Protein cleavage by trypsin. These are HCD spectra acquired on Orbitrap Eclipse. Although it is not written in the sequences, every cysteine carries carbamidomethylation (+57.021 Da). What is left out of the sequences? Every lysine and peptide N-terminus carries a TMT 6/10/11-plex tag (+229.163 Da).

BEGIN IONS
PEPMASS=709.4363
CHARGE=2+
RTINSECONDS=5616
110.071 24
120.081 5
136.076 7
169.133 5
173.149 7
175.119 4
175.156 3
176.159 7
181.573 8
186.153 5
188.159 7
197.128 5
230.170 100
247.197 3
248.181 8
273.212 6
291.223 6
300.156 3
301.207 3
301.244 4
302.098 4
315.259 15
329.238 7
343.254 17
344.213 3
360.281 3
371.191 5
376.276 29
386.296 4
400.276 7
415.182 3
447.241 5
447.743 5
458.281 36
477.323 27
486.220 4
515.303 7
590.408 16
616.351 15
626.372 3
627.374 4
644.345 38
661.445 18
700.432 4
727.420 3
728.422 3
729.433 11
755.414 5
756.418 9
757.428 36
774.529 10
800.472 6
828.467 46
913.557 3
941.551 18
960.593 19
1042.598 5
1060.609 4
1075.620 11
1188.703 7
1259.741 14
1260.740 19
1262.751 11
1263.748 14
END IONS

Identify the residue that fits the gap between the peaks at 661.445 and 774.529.
They sit 113.084 apart, and that matches leucine or isoleucine (L/I) (residue mass 113.084).

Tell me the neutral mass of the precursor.
In daltons, 1416.858, from (m/z − 1.00728) × 2.

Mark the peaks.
{"376.276": "y1 +K", "477.323": "y2 +T", "590.408": "y3 +I", "661.445": "y4 +A", "774.529": "y5 +L", "960.593": "y7 +GE", "1075.620": "y8 +D", "343.254": "b1 +L", "458.281": "b2 +D", "515.303": "b3 +G", "644.345": "b4 +E", "757.428": "b5 +L", "828.467": "b6 +A", "941.551": "b7 +I", "1042.598": "b8 +T", "315.259": "a1", "616.351": "a4", "729.433": "a5", "800.472": "a6", "913.557": "a7", "700.432": "precursor-18^2+", "300.156": "internal GEL", "302.098": "internal DGE", "371.191": "internal GELA", "415.182": "internal DGEL", "230.170": "tag ion"}

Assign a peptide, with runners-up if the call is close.
LDGELAITK, 0.99

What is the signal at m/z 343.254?
That peak, m/z 343.254, is b1: the first residue (L), charge 1+.

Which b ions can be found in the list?
b1, b2, b3, b4, b5, b6, b7 and b8.